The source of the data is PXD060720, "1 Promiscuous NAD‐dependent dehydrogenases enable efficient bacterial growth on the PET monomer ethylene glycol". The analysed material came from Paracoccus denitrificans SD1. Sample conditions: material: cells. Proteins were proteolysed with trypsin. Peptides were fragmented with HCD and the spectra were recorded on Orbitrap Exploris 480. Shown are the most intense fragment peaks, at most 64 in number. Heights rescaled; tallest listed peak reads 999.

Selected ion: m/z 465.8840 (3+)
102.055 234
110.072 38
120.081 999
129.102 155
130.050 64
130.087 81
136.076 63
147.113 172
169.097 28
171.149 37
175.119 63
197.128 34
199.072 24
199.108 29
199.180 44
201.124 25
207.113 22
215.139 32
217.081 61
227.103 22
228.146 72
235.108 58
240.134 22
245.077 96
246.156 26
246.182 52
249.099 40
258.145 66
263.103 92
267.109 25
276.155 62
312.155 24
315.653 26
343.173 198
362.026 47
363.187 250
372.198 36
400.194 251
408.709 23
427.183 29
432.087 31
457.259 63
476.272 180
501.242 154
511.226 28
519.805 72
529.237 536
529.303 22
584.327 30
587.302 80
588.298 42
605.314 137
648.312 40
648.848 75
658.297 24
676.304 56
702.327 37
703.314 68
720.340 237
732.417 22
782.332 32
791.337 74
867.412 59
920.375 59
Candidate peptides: {"RAN[+0.9840]GEFDELSEK": "99%"}
Mods: deamidation on N3
Elemental formula: C58H90N16O24
Monoisotopic mass: 1394.6314 Da
Mass error: -0.9 ppm
Matched intensity: 80%
Bond coverage: 10 of 11
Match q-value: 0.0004
Neutral mass: 1394.630 Da
Peak labels: imm E = 102.055, imm F = 120.081, y1-H2O = 129.102, y1-NH3 = 130.087, y1 = 147.113, internal SE-H2O = 199.072, internal LS = 201.124, internal SE = 217.081, b2 = 228.146, internal FD-CO = 235.108, internal DE = 245.077, y2-H2O = 258.145, internal FD = 263.103, y2 = 276.155, b3 = 343.173, y3 = 363.187, a4 = 372.198, b4 = 400.194, y4 = 476.272, a5 = 501.242, b5-H2O = 511.226, b5 = 529.237, y5-H2O = 587.302, y5 = 605.314, a6 = 648.312, b6-H2O = 658.297, b6 = 676.304, y6-H2O = 702.327, y6-NH3 = 703.314, y6 = 720.340, b7 = 791.337, y7 = 867.412, b8 = 920.375